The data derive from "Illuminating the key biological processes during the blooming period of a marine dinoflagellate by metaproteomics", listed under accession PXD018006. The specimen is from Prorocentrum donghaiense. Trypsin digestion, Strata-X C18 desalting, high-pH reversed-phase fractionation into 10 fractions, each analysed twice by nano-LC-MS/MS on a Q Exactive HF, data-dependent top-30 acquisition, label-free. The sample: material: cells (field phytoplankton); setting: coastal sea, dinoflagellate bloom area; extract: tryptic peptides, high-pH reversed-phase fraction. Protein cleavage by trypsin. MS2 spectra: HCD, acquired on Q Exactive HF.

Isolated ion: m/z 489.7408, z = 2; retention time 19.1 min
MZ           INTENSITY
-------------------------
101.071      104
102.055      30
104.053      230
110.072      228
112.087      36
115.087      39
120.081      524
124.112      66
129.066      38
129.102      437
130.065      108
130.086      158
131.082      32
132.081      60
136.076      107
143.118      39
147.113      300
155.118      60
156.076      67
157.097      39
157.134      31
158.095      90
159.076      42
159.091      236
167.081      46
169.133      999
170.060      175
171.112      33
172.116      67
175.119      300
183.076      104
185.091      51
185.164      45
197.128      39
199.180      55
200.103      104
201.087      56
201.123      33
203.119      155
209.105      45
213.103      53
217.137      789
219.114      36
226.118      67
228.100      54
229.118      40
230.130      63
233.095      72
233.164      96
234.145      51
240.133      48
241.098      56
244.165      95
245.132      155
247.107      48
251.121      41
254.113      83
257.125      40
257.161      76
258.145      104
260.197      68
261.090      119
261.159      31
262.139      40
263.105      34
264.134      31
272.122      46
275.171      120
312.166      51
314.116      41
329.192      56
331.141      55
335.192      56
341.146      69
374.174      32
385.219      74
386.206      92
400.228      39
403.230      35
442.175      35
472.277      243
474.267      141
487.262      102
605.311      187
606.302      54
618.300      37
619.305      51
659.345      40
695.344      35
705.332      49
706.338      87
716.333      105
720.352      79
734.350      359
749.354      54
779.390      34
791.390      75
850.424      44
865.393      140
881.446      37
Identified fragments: y1+ +K at 147.113, y2+ +Q at 275.171, y3+ +Q at 403.230, y4+ +A at 474.267, y5+ +M at 605.311, y6+ +E at 734.350, y7+ +M at 865.393, b2+ +LM at 245.132, b3+ +E at 374.174, y1-H2O+ at 129.102, y1-NH3+ at 130.086, y2-H2O+ at 257.161, y2-NH3+ at 258.145, y3-H2O+ at 385.219, y3-NH3+ at 386.206, y6-H2O+ at 716.333, a2+ at 217.137, int MAQ at 331.141, imm Q at 101.071, imm E at 102.055, imm M at 104.053
Assignment: LMEMAQQK - 99%
Molecular formula: C40H71N11O13S2
Monoisotopic mass: 977.4674 Da
Share of listed intensity explained: 35%
Cleavages seen: 7 of 7
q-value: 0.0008
Residues whose order the peaks leave open: none